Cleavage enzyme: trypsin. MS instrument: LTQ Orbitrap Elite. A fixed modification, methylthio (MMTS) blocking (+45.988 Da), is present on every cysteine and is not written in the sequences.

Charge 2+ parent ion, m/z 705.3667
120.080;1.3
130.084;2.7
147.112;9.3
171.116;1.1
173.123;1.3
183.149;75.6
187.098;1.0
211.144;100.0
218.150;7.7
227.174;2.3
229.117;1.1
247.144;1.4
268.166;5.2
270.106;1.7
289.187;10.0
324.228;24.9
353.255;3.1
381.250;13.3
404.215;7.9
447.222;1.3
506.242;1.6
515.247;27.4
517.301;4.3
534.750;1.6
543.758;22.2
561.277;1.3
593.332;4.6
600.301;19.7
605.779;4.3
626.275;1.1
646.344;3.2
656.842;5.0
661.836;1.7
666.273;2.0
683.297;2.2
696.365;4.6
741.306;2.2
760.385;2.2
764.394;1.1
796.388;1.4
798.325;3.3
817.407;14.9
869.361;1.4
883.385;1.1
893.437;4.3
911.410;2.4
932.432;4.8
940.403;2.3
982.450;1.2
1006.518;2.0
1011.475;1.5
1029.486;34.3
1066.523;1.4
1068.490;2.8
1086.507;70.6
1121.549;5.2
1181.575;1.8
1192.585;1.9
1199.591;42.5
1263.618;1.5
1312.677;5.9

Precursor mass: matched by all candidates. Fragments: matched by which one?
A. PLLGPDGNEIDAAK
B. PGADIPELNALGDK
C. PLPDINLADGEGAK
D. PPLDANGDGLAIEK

The answer is A, PLLGPDGNEIDAAK.

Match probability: 99%
Ion assignments: 130.084 = y1-NH3+, 147.112 = y1+, 183.149 = a2+, 211.144 = b2+, 218.150 = y2+, 227.174 = internal LL, 229.117 = internal ID, 268.166 = internal LGP, 289.187 = y3+, 324.228 = b3+, 353.255 = a4+, 381.250 = b4+, 404.215 = y4+, 506.242 = y10-H2O++, 515.247 = y10++, 517.301 = y5+, 534.750 = y11-H2O++, 543.758 = y11++, 593.332 = b6+, 600.301 = y12++, 626.275 = internal PDGNEI, 646.344 = y6+, 656.842 = y13++, 696.365 = parent-H2O++, 760.385 = y7+, 764.394 = b8+, 817.407 = y8+, 893.437 = b9+, 932.432 = y9+, 1006.518 = b10+, 1011.475 = y10-H2O+, 1029.486 = y10+, 1068.490 = y11-H2O+, 1086.507 = y11+, 1121.549 = b11+, 1181.575 = y12-H2O+, 1192.585 = b12+, 1199.591 = y12+, 1263.618 = b13+, 1312.677 = y13+